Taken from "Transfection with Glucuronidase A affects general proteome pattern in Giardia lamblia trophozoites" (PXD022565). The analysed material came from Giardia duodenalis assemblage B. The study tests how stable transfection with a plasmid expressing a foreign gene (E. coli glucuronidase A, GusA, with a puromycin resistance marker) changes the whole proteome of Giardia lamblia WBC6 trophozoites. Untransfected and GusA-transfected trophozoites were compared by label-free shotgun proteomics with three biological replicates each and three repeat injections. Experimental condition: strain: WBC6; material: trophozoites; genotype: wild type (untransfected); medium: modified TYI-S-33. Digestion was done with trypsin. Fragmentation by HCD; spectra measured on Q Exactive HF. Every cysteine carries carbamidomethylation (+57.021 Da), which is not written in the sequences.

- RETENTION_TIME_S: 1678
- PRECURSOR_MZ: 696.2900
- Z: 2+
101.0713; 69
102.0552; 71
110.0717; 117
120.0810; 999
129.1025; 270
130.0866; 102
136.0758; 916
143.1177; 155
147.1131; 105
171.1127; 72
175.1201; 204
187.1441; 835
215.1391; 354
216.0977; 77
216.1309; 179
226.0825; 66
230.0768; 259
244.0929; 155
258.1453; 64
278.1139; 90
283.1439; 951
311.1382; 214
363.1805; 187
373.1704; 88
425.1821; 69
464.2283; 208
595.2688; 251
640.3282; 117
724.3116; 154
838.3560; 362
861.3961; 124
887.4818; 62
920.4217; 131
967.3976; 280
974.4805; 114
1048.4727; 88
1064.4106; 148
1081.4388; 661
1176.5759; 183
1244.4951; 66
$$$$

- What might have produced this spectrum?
  FYNENEMTGMR (prob. 99%)

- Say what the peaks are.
  y1 (175.1201); y3 (363.1805); y4 (464.2283); y5 (595.2688); y6 (724.3116); y7 (838.3560); y8 (967.3976); y9 (1081.4388); y10 (1244.4951); b2 (311.1382); b3 (425.1821); y9-NH3 (1064.4106); a2 (283.1439); internal NE-CO (216.0977); internal NE-H2O (226.0825); internal NE (244.0929); internal YN (278.1139); E immonium (102.0552); F immonium (120.0810); Y immonium (136.0758)

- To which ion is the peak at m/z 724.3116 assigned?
  At m/z 724.3116: y6, corresponding to the last 6 residues (EMTGMR), charge 1+.

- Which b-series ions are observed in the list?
  b2 and b3.

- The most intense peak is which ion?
  m/z 120.0810 corresponds to F immonium, i.e. the immonium ion of phenylalanine.

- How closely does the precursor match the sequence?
  Theory gives m/z 696.2896; the error is then +0.6 ppm.